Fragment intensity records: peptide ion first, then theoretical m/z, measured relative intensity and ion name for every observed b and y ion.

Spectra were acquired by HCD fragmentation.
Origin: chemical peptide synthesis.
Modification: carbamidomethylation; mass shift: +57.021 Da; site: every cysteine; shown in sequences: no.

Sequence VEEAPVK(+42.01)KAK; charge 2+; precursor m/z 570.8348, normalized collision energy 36
147.113;21 <y1>
218.150;7 <y2>
229.118;79 <b2>
346.245;17 <y3>
356.739;32 <y6++>
358.161;26 <b3>
392.258;14 <y7++>
456.779;2 <y8++>
516.350;28 <y4>
521.301;6 <y9++>
615.419;11 <y5>
712.472;100 <y6>
783.509;37 <y7>
912.551;39 <y8>
1041.594;15 <y9>

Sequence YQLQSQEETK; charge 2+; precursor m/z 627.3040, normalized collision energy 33
147.113;10 <y1>
248.160;17 <y2>
292.129;92 <b2>
377.203;6 <y3>
405.213;15 <b3>
506.246;9 <y4>
533.272;2 <b4>
634.304;7 <y5>
721.336;48 <y6>
849.395;32 <y7>
962.479;100 <y8>
1090.537;3 <y9>

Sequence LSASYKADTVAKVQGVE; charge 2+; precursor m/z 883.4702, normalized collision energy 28
148.060;17 <y1>
432.209;37 <y4>
622.846;13 <y12++>
650.351;11 <b6>
659.372;20 <y6>
667.869;15 <b13++>
721.388;20 <b7>
730.409;19 <y7>
731.899;47 <b14++>
760.409;18 <b15++>
783.412;14 <y15++>
809.944;100 <b16++>
836.415;26 <b8>
930.525;13 <y9>
1036.531;25 <b10>
1045.552;22 <y10>
1107.568;30 <b11>
1116.589;31 <y11>
1235.663;18 <b12>
1334.731;15 <b13>

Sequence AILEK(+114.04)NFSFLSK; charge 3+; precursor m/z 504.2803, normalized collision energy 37
147.113;28 <y1>
185.128;49 <b2>
234.145;100 <y2>
298.213;6 <b3>
347.229;43 <y3>
427.255;1 <b4>
494.297;34 <y4>
542.793;9 <y8++>
581.329;57 <y5>
663.856;3 <y10++>
669.393;2 <b5>
728.398;29 <y6>
842.441;33 <y7>
1084.579;13 <y8>
1213.621;4 <y9>

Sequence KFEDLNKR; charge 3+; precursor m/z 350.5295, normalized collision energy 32
175.119;100 <y1>
265.674;15 <y4++>
303.214;51 <y2>
323.188;9 <y5++>
387.709;11 <y6++>
417.257;75 <y3>
461.243;14 <y7++>
520.240;22 <b4>
530.341;41 <y4>
645.368;88 <y5>
774.410;52 <y6>

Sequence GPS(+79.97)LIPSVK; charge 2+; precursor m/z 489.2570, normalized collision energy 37
147.113;16 <y1>
155.081;14 <b2>
246.181;14 <y2>
272.179;1 <y5++>
322.080;10 <b3>
333.213;12 <y3>
430.266;100 <y4>
435.164;1 <b4>
460.746;2 <y8++>
543.350;19 <y5>
548.248;1 <b5>
656.434;4 <y6>
823.432;2 <y7>

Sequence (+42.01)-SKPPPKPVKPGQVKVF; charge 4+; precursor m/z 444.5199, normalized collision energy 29
166.086;29 <y1>
197.128;14 <y3++>
258.145;6 <b2>
265.155;11 <y2>
339.203;3 <y6++>
355.198;23 <b3>
366.894;56 <y10+++>
387.729;15 <y7++>
393.250;7 <y3>
441.943;3 <y12+++>
451.777;17 <y8++>
452.250;18 <b4>
461.610;1 <b13+++>
474.294;25 <y13+++>
492.318;4 <y4>
501.311;7 <y9++>
504.308;6 <b14+++>
506.645;57 <y14+++>
537.331;5 <b15+++>
549.343;9 <y15+++>
549.837;100 <y10++>
613.885;4 <y11++>
620.377;2 <y5>
662.411;9 <y12++>
677.398;14 <y6>
691.911;3 <b13++>
710.937;8 <y13++>
774.451;37 <y7>
902.546;9 <y8>
1001.614;2 <y9>
1098.667;3 <y10>

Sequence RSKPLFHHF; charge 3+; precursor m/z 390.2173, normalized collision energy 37
166.086;18 <y1>
235.148;18 <b4++>
244.140;28 <b2>
291.690;2 <b5++>
303.145;100 <y2>
372.235;96 <b3>
433.753;19 <b7++>
440.204;21 <y3>
469.288;2 <b4>
502.283;1 <b8++>
582.372;7 <b5>
587.273;7 <y4>
700.357;4 <y5>
729.441;12 <b6>
797.409;1 <y6>
866.500;7 <b7>

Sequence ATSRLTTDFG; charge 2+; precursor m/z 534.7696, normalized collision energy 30
173.092;10 <b2>
223.108;36 <y2>
315.682;1 <b6++>
338.135;2 <y3>
416.225;5 <b4>
423.719;8 <b8++>
439.182;1 <y4>
497.254;1 <b9++>
529.309;5 <b5>
630.357;11 <b6>
731.405;8 <b7>
846.432;100 <b8>
896.447;8 <y8>
997.495;1 <y9>

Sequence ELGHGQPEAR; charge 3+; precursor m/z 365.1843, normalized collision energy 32
175.119;35 <y1>
236.629;41 <y4++>
246.156;100 <y2>
329.169;2 <y6++>
375.199;55 <y3>
397.699;6 <y7++>
426.210;4 <y8++>
472.251;70 <y4>
600.310;3 <y5>
622.294;23 <b6>
657.331;24 <y6>

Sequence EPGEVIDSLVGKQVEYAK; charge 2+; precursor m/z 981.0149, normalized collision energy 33
147.113;21 <y1>
218.150;29 <y2>
227.103;1 <b2>
284.124;23 <b3>
381.213;44 <y3>
413.167;16 <b4>
510.256;31 <y4>
511.287;7 <y9++>
512.235;25 <b5>
609.324;24 <y5>
625.319;9 <b6>
668.859;9 <y12++>
725.401;11 <y13++>
737.383;31 <y6>
740.346;3 <b7>
774.935;13 <y14++>
865.478;15 <y7>
867.967;12 <y16++>
916.494;27 <y17++>
922.499;100 <y8>
940.462;9 <b9>
1021.568;56 <y9>
1039.531;8 <b10>
1134.652;23 <y10>
1221.684;49 <y11>
1336.711;84 <y12>
1449.795;53 <y13>
1451.774;3 <b14>
1548.863;12 <y14>